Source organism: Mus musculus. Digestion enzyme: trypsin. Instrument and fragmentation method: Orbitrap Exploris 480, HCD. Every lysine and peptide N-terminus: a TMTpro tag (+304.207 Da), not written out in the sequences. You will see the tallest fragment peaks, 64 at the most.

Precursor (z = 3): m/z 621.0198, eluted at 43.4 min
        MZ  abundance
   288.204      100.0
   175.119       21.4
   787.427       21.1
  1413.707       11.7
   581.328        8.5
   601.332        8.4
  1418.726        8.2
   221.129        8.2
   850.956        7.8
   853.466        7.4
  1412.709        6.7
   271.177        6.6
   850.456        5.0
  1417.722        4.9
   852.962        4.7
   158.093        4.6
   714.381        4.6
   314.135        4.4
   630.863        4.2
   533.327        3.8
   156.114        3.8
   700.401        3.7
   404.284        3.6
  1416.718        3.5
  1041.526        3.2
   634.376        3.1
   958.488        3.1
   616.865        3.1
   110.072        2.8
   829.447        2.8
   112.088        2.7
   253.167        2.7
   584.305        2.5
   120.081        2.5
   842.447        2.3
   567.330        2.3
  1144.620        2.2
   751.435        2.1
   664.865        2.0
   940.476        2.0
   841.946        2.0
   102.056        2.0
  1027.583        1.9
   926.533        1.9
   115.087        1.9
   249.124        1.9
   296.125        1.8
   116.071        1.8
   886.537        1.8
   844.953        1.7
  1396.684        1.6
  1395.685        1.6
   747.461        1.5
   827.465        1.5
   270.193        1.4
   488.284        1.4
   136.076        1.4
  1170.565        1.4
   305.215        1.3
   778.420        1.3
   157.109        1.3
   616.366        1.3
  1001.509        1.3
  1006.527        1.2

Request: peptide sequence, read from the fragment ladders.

The neutral mass is 1860.038 Da for the 3+ precursor at m/z 621.0198.

Start at 19.018 (water plus a proton) and follow the y series from the C-terminus:
y1 175.119: +156.101 = R
y2 288.204: +113.085 = L/I
y? 601.332: +313.128 = an open gap
y? 700.401: +99.069 = V
y? 829.447: +129.046 = E
y? 958.488: +129.041 = E
From the final y ion to the whole peptide (MH+): 902.56 = an open gap

The b series is read from the N-terminus and starts from a proton (1.007):
b1 404.284: +403.277 = V with the terminal +304.21
b2 533.327: +129.043 = E
b3 634.376: +101.049 = T
b4 747.461: +113.085 = L/I

Across the two ladders, b 747.461 to the complement of y 958.488: 156.10 = R

From these steps alone: VETLREEV[313.128]LR. Each L may be isoleucine.

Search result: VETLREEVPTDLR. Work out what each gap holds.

PTD accounts for the 313.128 gap (calc. 313.127).
Whole peptide: calculated 1860.028 Da, measured 1860.038.

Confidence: confident
Peak annotations: imm(E) (102.056), imm(R-NH3) (112.088), y1-H2O (157.109), y1-NH3 (158.093), y1 (175.119), y2-H2O (270.193), y2-NH3 (271.177), y2 (288.204), PTD-H2O internal (296.125), intact tag (305.215), PTD internal (314.135), b1 (404.284), b2 (533.327), b7++ (581.328), y5-NH3 (584.305), y5 (601.332), b3-H2O (616.366), b8++ (630.863), b3 (634.376), y11++ (664.865), y6 (700.401), b4 (747.461), b11-H2O++ (778.420), b11++ (787.427), y7 (829.447), b5-NH3 (886.537), y8-H2O (940.476), y8 (958.488), b7-NH3 (1144.620)